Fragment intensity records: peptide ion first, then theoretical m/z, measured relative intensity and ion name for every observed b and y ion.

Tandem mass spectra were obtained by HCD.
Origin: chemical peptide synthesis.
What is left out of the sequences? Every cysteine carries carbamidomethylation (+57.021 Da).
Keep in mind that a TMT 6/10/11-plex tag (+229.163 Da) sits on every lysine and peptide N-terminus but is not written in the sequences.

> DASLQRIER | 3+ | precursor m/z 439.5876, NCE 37
175.119:100 <y1>
304.162:10 <y2>
345.197:21 <b1>
407.748:3 <y6^2>
416.234:32 <b2>
417.246:27 <y3>
450.759:20 <b6^2>
451.264:10 <y7^2>
486.783:42 <y8^2>
503.266:88 <b3>
507.301:5 <b7^2>
571.822:21 <b8^2>
616.350:26 <b4>
744.409:7 <b5>

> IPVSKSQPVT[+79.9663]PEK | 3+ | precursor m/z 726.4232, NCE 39
301.689:3 <y3^2>
343.254:100 <b1>
376.276:40 <y1>
440.307:2 <b2>
490.257:2 <y6^2>
492.336:6 <b5^2>
505.318:5 <y2>
535.852:11 <b6^2>
539.375:5 <b3>
599.882:54 <b7^2>
602.371:86 <y3>
648.408:5 <b8^2>
697.942:13 <b9^2>
918.008:3 <y12^2>
979.506:1 <y6>
1070.697:2 <b6>

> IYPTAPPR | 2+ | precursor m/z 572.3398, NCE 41
175.119:34 <y1>
272.172:13 <y2>
343.254:100 <b1>
369.224:45 <y3>
440.262:17 <y4>
506.318:99 <b2>
541.309:10 <y5>
603.370:6 <b3>
638.362:65 <y6>
704.418:45 <b4>
775.455:51 <b5>
801.425:62 <y7>

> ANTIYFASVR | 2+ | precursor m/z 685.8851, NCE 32
175.119:100 <y1>
274.187:9 <y2>
301.207:41 <b1>
361.219:8 <y3>
415.250:24 <b2>
432.257:12 <y4>
516.298:39 <b3>
579.325:16 <y5>
629.382:73 <b4>
742.388:33 <y6>
792.445:99 <b5>
855.472:23 <y7>
939.514:42 <b6>
956.520:21 <y8>
1010.551:35 <b7>
1070.563:49 <y9>
1097.583:37 <b8>
1196.651:15 <b9>

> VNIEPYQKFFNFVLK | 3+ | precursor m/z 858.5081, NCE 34
329.239:59 <b1>
376.276:91 <y1>
443.282:49 <b2>
489.360:52 <y2>
556.366:35 <b3>
588.428:29 <y3>
685.408:96 <b4>
715.924:45 <b8^2>
735.497:29 <y4>
750.971:16 <y8^2>
782.461:4 <b5>
789.458:38 <b9^2>
815.000:15 <y9^2>
849.540:44 <y5>
862.992:26 <b10^2>
896.532:6 <y10^2>
920.014:35 <b11^2>
945.058:100 <y11^2>
993.548:36 <b12^2>
996.608:32 <y6>
1009.579:31 <y12^2>
1043.082:30 <b13^2>
1066.121:13 <y13^2>
1073.583:12 <b7>
1099.624:19 <b14^2>
1123.143:38 <y14^2>
1143.676:27 <y7>
1500.934:6 <y8>

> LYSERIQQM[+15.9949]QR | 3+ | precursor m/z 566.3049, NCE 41
175.119:100 <y1>
289.639:2 <y4^2>
303.178:27 <y2>
343.254:48 <b1>
439.750:45 <b5^2>
450.213:3 <y3>
496.292:10 <b6^2>
506.318:49 <b2>
560.322:43 <b7^2>
578.271:3 <y4>
593.350:42 <b3>
624.351:38 <b8^2>
697.869:9 <b9^2>
722.392:39 <b4>
1119.636:3 <b7>

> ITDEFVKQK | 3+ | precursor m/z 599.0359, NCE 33
343.254:29 <b1>
376.276:21 <y1>
431.300:18 <y3^2>
444.302:5 <b2>
480.834:11 <y4^2>
504.334:17 <y2>
554.368:28 <y5^2>
559.329:54 <b3>
618.889:100 <y6^2>
646.387:23 <b7^2>
676.403:12 <y7^2>
688.371:14 <b4>
710.416:13 <b8^2>
726.927:61 <y8^2>
835.440:10 <b5>
861.592:6 <y3>
934.508:5 <b6>